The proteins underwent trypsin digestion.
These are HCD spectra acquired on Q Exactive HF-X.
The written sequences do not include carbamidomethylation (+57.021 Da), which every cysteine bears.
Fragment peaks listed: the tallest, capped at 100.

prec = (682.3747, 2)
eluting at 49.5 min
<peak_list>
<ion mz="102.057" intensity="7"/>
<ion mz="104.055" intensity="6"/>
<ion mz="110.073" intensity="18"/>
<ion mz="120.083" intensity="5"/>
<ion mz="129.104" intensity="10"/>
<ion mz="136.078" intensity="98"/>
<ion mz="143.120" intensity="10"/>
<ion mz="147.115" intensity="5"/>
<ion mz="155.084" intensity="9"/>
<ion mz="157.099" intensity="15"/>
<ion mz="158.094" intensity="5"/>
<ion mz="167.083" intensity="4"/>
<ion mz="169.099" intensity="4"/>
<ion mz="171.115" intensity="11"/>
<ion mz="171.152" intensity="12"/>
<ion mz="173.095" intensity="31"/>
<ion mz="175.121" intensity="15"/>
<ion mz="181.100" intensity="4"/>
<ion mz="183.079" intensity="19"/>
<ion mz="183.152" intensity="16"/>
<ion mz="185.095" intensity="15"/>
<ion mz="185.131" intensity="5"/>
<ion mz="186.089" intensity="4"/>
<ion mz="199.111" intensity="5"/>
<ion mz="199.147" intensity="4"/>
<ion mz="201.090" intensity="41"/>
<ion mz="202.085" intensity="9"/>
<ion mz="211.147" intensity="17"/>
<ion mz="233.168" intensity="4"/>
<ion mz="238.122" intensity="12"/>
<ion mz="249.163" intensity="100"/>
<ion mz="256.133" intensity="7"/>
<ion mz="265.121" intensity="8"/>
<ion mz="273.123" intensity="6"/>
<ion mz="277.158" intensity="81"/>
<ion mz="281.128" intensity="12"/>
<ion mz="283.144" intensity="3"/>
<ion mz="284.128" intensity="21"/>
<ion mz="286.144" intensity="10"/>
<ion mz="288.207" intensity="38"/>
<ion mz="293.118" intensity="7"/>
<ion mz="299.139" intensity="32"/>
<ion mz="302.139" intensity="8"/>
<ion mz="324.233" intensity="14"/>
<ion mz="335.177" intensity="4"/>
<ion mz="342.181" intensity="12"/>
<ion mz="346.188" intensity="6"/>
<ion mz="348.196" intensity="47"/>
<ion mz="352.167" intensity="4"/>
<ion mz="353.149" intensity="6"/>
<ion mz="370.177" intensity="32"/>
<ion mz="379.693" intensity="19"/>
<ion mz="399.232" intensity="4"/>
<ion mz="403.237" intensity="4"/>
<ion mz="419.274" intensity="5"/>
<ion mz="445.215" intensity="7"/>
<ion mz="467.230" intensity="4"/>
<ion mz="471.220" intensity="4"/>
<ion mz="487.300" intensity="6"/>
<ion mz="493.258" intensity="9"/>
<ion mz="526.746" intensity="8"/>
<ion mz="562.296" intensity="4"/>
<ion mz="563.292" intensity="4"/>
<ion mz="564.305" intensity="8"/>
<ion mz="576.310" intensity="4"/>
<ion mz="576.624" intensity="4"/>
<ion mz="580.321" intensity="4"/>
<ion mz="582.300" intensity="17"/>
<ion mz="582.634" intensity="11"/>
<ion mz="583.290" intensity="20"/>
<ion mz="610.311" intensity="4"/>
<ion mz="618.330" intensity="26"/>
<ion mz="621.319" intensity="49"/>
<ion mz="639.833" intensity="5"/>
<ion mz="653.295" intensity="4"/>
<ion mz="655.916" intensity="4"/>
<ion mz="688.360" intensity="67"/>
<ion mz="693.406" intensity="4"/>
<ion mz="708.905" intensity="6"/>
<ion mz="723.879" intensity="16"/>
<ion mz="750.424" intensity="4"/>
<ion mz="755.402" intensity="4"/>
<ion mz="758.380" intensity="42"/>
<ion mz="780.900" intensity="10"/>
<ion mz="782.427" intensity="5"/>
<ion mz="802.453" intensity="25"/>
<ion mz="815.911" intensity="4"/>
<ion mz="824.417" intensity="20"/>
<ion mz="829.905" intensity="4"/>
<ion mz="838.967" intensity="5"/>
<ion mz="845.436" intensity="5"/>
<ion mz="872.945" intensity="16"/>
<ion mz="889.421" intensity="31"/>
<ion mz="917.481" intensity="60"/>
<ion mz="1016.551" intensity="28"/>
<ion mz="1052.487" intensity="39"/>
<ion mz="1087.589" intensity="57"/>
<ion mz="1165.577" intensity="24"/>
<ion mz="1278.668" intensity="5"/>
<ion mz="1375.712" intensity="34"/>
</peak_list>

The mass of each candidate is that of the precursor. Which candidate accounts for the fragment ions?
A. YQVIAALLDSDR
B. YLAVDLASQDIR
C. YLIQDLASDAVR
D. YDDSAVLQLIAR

Pick B, YLAVDLASQDIR.

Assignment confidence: 99%
Annotation: imm. Y at 136.08 | y1-17 at 158.09 | y1 at 175.12 | a2 at 249.16 | b2 at 277.16 | internal AVD at 286.14 | y2 at 288.21 | b3 at 348.20 | internal LAVD at 399.23 | y3 at 403.24 | b5 at 562.30 | y5 at 618.33 | y7 at 802.45 | y8 at 917.48 | y9 at 1016.55 | y10 at 1087.59
Probable second peptide in the scan: EATPSNAPILYMHGAFGNR (3+), giving b2 at 201.09 | b3 at 302.14 | y3 at 346.19 | y4 at 493.26 | y6 at 621.32 | y7 at 758.38 | y8 at 889.42 | y9 at 1052.49 | y10 at 1165.58 | y12 at 1375.71